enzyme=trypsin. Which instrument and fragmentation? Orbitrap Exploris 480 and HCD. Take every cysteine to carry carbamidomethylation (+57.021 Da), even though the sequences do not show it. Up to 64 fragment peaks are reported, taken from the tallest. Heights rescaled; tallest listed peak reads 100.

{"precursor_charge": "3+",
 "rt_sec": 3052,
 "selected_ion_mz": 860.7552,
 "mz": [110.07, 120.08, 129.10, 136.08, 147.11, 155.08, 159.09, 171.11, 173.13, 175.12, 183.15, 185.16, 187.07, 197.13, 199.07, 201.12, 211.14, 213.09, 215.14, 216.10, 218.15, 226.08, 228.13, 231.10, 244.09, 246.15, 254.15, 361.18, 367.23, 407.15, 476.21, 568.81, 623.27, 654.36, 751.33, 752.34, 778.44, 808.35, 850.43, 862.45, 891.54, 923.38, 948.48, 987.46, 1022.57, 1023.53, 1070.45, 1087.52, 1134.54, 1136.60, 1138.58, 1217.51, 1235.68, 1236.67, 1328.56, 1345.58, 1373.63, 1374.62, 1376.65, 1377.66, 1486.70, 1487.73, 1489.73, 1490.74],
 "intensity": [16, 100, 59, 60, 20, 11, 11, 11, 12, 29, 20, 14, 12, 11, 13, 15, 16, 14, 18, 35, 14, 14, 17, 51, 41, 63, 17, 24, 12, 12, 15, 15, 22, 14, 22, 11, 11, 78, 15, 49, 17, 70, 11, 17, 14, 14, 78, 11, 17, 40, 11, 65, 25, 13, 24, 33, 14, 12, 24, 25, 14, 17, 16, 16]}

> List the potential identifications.
LPGVKPEGLMGGVQFFDGQFDDAR [very strong]

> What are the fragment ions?
120.08: immonium F
155.08: int PG
171.11: int GL
175.12: y1
183.15: a2
187.07: int EG
211.14: b2
228.13: int VQ
246.15: y2
254.15: int PGV
361.18: y3
367.23: b4
476.21: y4
568.81: b12^2
623.27: y5
751.33: y6
778.44: b8
808.35: y7
891.54: b9
923.38: y8
1022.57: b10
1070.45: y9
1136.60: b12
1217.51: y10
1235.68: b13
1328.56: y11-NH3
1345.58: y11

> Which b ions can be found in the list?
b2, b4, b8, b9, b10, b12 and b13.

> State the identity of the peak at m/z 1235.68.
That's b13 at m/z 1235.68, in other words the first 13 residues (LPGVKPEGLMGGV), charge 1+.